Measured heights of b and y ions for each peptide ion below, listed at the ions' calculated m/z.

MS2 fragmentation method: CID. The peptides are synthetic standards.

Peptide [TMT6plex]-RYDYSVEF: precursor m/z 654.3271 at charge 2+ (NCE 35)
BEGIN PEAKS
295.129; 3 "y2"
386.271; 3 "b1"
394.197; 2 "y3"
414.216; 2 "b4²⁺"
457.732; 10 "b5²⁺"
507.266; 31 "b6²⁺"
549.335; 2 "b2"
571.788; 100 "b7²⁺"
644.293; 5 "y5"
664.362; 30 "b3"
827.425; 4 "b4"
914.457; 8 "b5"
1013.525; 17 "b6"
1142.568; 6 "b7"
END PEAKS

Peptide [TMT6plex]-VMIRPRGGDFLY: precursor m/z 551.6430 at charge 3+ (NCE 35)
BEGIN PEAKS
182.081; 9 "y1"
365.236; 22 "b4²⁺"
460.279; 12 "b2"
491.813; 100 "b6²⁺"
540.783; 6 "y9²⁺"
557.261; 6 "y4"
573.363; 3 "b3"
597.325; 34 "y10²⁺"
606.348; 47 "b9²⁺"
671.304; 84 "y6"
679.882; 34 "b10²⁺"
729.464; 6 "b4"
736.424; 53 "b11²⁺"
924.457; 9 "y8"
END PEAKS

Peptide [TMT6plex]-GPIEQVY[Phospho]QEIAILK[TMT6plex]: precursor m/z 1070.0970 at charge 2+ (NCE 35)
BEGIN PEAKS
376.276; 77 "y1"
384.244; 3 "b2"
489.360; 100 "y2"
497.328; 39 "b3"
522.337; 1 "y7²⁺"
602.444; 61 "y3"
626.371; 73 "b4"
643.852; 12 "y8²⁺"
673.481; 76 "y4"
693.386; 4 "y9²⁺"
754.430; 61 "b5"
757.415; 4 "y10²⁺"
786.565; 52 "y5"
821.936; 2 "y11²⁺"
853.498; 70 "b6"
878.478; 6 "y12²⁺"
915.608; 37 "y6"
927.005; 14 "y13²⁺"
1043.666; 53 "y7"
1096.528; 27 "b7"
1224.586; 24 "b8"
1286.696; 48 "y8"
1353.629; 64 "b9"
1385.764; 32 "y9"
1466.713; 64 "b10"
1513.823; 3 "y10"
1537.750; 66 "b11"
1642.865; 7 "y11"
1650.834; 79 "b12"
1755.949; 3 "y12"
1763.918; 53 "b13"
1853.002; 15 "y13"
END PEAKS

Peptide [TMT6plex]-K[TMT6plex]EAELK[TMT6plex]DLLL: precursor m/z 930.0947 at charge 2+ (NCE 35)
BEGIN PEAKS
572.363; 2 "y8²⁺"
587.428; 5 "b1"
693.950; 8 "b6²⁺"
716.471; 6 "b2"
751.463; 100 "b7²⁺"
787.508; 3 "b3"
808.005; 31 "b8²⁺"
830.555; 3 "y5"
864.547; 65 "b9²⁺"
943.639; 5 "y6"
1029.635; 3 "b5"
1072.682; 2 "y7"
1143.719; 6 "y8"
1272.761; 5 "y9"
END PEAKS

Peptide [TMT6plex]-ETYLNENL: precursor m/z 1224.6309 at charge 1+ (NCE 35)
BEGIN PEAKS
359.213; 5 "b1"
460.260; 14 "b2"
623.324; 40 "b3"
736.408; 55 "b4"
850.451; 57 "b5"
866.425; 2 "y7"
979.493; 100 "b6"
1093.536; 71 "b7"
END PEAKS

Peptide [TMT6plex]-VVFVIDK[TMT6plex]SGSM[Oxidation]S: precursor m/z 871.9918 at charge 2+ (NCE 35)
BEGIN PEAKS
329.239; 11 "b1"
428.307; 15 "b2"
575.375; 15 "b3"
630.410; 13 "b7²⁺"
673.926; 8 "b8²⁺"
674.444; 28 "b4"
702.437; 8 "b9²⁺"
707.876; 1 "y11²⁺"
745.953; 23 "b10²⁺"
787.528; 26 "b5"
819.470; 17 "b11²⁺"
841.429; 100 "y6"
902.555; 34 "b6"
956.456; 10 "y7"
1069.540; 11 "y8"
1168.608; 7 "y9"
1259.813; 3 "b7"
1315.677; 9 "y10"
1414.745; 6 "y11"
END PEAKS

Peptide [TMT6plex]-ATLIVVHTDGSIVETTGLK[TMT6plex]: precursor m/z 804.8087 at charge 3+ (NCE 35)
BEGIN PEAKS
301.207; 2 "b1"
376.276; 36 "y1"
402.255; 2 "b2"
482.313; 22 "b7²⁺"
489.360; 21 "y2"
515.339; 7 "b3"
532.837; 21 "b8²⁺"
545.339; 3 "y8²⁺"
546.381; 71 "y3"
590.350; 40 "b9²⁺"
618.861; 28 "b10²⁺"
628.423; 24 "b4"
647.429; 47 "y4"
662.377; 45 "b11²⁺"
718.919; 43 "b12²⁺"
725.404; 2 "y12²⁺"
727.492; 47 "b5"
748.477; 66 "y5"
768.453; 100 "b13²⁺"
793.933; 7 "y13²⁺"
826.560; 53 "b6"
832.975; 95 "b14²⁺"
843.467; 3 "y14²⁺"
877.519; 76 "y6"
883.498; 36 "b15²⁺"
893.001; 2 "y15²⁺"
934.022; 21 "b16²⁺"
962.533; 29 "b17²⁺"
963.619; 19 "b7"
976.588; 98 "y7"
1006.085; 3 "y17²⁺"
1019.075; 48 "b18²⁺"
1089.672; 21 "y8"
1176.704; 7 "y9"
1179.693; 2 "b9"
1233.725; 16 "y10"
1348.752; 10 "y11"
1449.800; 10 "y12"
END PEAKS

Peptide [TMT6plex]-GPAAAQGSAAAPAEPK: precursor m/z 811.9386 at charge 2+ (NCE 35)
BEGIN PEAKS
244.166; 15 "y2"
287.192; 1 "b1"
373.208; 3 "y3"
444.245; 2 "y4"
455.282; 6 "b3"
526.319; 9 "b4"
541.298; 46 "y5"
584.801; 2 "y13²⁺"
597.356; 9 "b5"
612.335; 7 "y6"
668.846; 2 "y15²⁺"
683.372; 6 "y7"
725.414; 10 "b6"
754.409; 3 "y8"
782.436; 4 "b7"
841.441; 3 "y9"
869.468; 7 "b8"
898.463; 6 "y10"
940.505; 12 "b9"
1011.542; 27 "b10"
1026.521; 1 "y11"
1082.579; 100 "b11"
1097.559; 10 "y12"
1168.596; 1 "y13"
1179.632; 3 "b12"
1250.669; 8 "b13"
1336.686; 3 "y15"
1379.712; 60 "b14"
END PEAKS

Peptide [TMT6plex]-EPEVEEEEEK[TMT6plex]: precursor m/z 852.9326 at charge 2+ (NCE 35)
BEGIN PEAKS
359.213; 62 "b1"
376.276; 24 "y1"
446.727; 4 "y5²⁺"
456.266; 3 "b2"
505.318; 21 "y2"
560.782; 2 "y7²⁺"
585.308; 27 "b3"
634.361; 25 "y3"
673.830; 11 "y9²⁺"
684.377; 16 "b4"
763.404; 26 "y4"
813.419; 85 "b5"
892.446; 26 "y5"
942.462; 16 "b6"
1021.489; 19 "y6"
1071.504; 10 "b7"
1120.557; 23 "y7"
1200.547; 14 "b8"
1249.600; 4 "y8"
1329.589; 13 "b9"
1346.652; 100 "y9"
END PEAKS

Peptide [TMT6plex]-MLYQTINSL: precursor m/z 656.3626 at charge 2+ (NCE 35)
BEGIN PEAKS
219.134; 7 "y2"
333.177; 30 "y3"
446.261; 5 "y4"
474.295; 5 "b2"
547.309; 28 "y5"
637.358; 13 "b3"
675.367; 7 "y6"
765.417; 25 "b4"
838.430; 5 "y7"
866.464; 21 "b5"
979.548; 100 "b6"
1093.591; 21 "b7"
END PEAKS

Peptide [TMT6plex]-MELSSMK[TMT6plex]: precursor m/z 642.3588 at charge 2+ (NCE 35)
BEGIN PEAKS
361.211; 32 "b1"
376.276; 35 "y1"
462.257; 22 "y6²⁺"
490.253; 100 "b2"
507.316; 26 "y2"
594.348; 36 "y3"
603.337; 51 "b3"
681.380; 83 "y4"
690.369; 28 "b4"
777.401; 24 "b5"
794.464; 89 "y5"
908.442; 16 "b6"
923.507; 63 "y6"
END PEAKS

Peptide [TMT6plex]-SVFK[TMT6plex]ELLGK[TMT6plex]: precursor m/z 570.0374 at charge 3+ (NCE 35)
BEGIN PEAKS
188.642; 2 "y1²⁺"
317.202; 11 "b1"
376.276; 17 "y1"
394.758; 2 "y5²⁺"
416.271; 13 "b2"
433.297; 55 "y2"
460.802; 29 "b4²⁺"
525.323; 100 "b5²⁺"
546.381; 55 "y3"
563.339; 11 "b3"
573.387; 2 "y6²⁺"
581.865; 68 "b6²⁺"
638.407; 66 "b7²⁺"
646.921; 35 "y7²⁺"
659.465; 36 "y4"
666.918; 12 "b8²⁺"
696.455; 31 "y8²⁺"
788.508; 14 "y5"
1049.640; 2 "b5"
1162.724; 2 "b6"
1275.808; 2 "b7"
END PEAKS

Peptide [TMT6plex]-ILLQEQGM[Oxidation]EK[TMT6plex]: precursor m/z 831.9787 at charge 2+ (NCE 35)
BEGIN PEAKS
343.254; 55 "b1"
376.276; 95 "y1"
419.221; 5 "y5²⁺"
456.338; 53 "b2"
505.318; 32 "y2"
569.422; 89 "b3"
604.313; 16 "y8²⁺"
652.354; 11 "y3"
660.855; 11 "y9²⁺"
697.481; 100 "b4"
709.375; 79 "y4"
826.524; 21 "b5"
837.434; 3 "y5"
954.582; 74 "b6"
966.476; 66 "y6"
1011.604; 34 "b7"
1094.535; 53 "y7"
1158.639; 8 "b8"
1207.619; 47 "y8"
1287.682; 55 "b9"
1320.703; 71 "y9"
END PEAKS